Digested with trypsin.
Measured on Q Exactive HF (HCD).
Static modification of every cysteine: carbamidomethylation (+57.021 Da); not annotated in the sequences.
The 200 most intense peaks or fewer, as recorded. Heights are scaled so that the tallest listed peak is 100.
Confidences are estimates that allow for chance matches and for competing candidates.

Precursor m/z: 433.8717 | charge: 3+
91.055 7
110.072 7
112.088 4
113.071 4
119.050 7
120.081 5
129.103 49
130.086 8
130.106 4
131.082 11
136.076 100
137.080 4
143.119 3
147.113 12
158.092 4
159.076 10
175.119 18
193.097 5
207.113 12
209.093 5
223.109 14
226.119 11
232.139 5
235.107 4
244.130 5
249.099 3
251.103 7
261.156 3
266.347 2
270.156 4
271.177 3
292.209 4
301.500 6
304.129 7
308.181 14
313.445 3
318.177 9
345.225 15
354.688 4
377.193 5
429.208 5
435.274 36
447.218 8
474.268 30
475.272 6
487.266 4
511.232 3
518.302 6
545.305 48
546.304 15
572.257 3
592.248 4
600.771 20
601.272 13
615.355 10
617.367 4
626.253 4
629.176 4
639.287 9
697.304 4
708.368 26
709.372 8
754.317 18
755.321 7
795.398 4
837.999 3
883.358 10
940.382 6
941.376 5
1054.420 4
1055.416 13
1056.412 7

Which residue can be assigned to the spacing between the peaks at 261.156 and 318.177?
Gap of 57.021 observed, consistent with residue mass 57.021 for glycine (G).

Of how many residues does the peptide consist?
Its length is 11 residues.

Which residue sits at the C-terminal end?
Lysine (K)

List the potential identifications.
VGYRFDDEGNK 99%

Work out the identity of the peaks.
immonium R-NH3 = 112.088; immonium F = 120.081; a2+ = 129.103; y1-NH3+ = 130.086; a2+ isotope = 130.106; y2++ = 131.082; immonium Y = 136.076; immonium Y isotope = 137.080; y1+ = 147.113; y2-NH3+ = 244.130; y2+ = 261.156; y3+ = 318.177; internal GYR = 377.193; y4-H2O+ = 429.208; y4+ = 447.218; y9++ = 572.257; y10-NH3++ = 592.248; y10++ = 600.771; y10++ isotope = 601.272

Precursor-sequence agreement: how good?
The computed m/z is 433.8703; the error is therefore +3.2 ppm.

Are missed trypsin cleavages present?
Total missed: 1 (after R4).

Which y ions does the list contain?
y1, y2, y3, y4, y9 and y10.

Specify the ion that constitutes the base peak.
The signal at m/z 136.076 is annotated immonium Y: the immonium ion of tyrosine.